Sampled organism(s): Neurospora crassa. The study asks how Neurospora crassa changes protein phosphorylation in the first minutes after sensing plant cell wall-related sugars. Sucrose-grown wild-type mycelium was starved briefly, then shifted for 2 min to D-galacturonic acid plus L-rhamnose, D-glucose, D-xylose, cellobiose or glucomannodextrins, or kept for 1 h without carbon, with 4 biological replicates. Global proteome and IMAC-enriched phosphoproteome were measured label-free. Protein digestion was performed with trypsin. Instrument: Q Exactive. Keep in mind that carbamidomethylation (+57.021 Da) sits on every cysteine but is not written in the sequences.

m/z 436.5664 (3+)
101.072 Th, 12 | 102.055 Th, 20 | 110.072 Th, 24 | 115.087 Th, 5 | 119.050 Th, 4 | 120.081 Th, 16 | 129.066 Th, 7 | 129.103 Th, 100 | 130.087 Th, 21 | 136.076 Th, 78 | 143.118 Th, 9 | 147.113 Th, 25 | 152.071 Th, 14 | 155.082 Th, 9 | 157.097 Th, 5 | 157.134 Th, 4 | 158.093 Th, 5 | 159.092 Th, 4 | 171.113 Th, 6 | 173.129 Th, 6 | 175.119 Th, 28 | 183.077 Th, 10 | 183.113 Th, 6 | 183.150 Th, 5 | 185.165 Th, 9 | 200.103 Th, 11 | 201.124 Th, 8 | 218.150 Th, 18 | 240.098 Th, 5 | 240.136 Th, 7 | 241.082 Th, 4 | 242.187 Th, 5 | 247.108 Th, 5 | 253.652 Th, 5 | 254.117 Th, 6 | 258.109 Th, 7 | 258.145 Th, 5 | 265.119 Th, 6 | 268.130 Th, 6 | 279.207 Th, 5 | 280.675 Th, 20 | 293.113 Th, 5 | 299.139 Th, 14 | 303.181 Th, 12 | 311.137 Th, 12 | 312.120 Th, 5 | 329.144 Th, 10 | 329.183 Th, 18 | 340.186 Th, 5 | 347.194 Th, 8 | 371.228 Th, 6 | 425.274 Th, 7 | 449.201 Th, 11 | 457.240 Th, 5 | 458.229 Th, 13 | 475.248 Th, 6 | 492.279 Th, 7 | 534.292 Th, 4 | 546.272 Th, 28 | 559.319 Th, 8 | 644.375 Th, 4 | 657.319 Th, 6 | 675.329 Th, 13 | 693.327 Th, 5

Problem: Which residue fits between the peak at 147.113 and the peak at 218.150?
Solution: Here the gap is 71.037, a match for alanine (A) with its residue mass of 71.037.

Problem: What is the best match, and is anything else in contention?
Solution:
#1 IKEYVEAQEAK (confidence 0.99)

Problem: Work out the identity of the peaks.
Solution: immonium Q 101.072 | immonium E 102.055 | y1-H2O 129.103 | y1-NH3 130.087 | immonium Y 136.076 | y1 147.113 | y2-NH3 201.124 | y2 218.150 | b2 242.187 | internal EAQ-H2O 311.137 | internal EAQ 329.144 | y3-H2O 329.183 | y3 347.194 | b3 371.228 | y4-H2O 457.240 | y4-NH3 458.229 | y4 475.248 | b4 534.292 | y6-H2O 657.319 | y6 675.329